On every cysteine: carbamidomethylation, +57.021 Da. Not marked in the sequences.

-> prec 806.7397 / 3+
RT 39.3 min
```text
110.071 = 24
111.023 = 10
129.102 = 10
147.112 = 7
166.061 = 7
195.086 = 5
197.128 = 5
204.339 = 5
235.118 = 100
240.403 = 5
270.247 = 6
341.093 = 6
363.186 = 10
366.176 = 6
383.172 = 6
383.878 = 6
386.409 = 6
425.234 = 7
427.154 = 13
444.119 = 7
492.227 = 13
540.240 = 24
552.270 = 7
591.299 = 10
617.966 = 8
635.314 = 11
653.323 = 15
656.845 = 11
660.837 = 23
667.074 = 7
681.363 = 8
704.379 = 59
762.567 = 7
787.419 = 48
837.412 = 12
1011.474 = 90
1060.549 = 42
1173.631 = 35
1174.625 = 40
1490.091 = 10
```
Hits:
  SSHDLLKDDPHLSSVPVVESEK [firm]
Modifications: none
Molecular formula: C104H168N28O38
Theoretical neutral mass: 2417.2074 Da
Mass error: -4.2 ppm
Cleavages seen: 11 of 21
From protein: Spliceosome-associated protein CWC27 homolog (CWC27, Q6UX04)
Precursor neutral mass: 2417.197 Da
Interpreted peaks: 110.071 = Imm-H; 129.102 = y1-H2O; 147.112 = y1; 197.128 = internal VP; 235.118 = internal PH; 363.186 = y3; 366.176 = internal HDL; 427.154 = b4; 492.227 = y4; 540.240 = b5; 591.299 = y5; 635.314 = b6-H2O; 653.323 = b6; 704.379 = y13++; 787.419 = y7; 1011.474 = b9; 1060.549 = y10; 1173.631 = y11; 1174.625 = y11 M+1

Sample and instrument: Source species: Homo sapiens. Digestion protease: trypsin. Spectra were acquired by HCD fragmentation.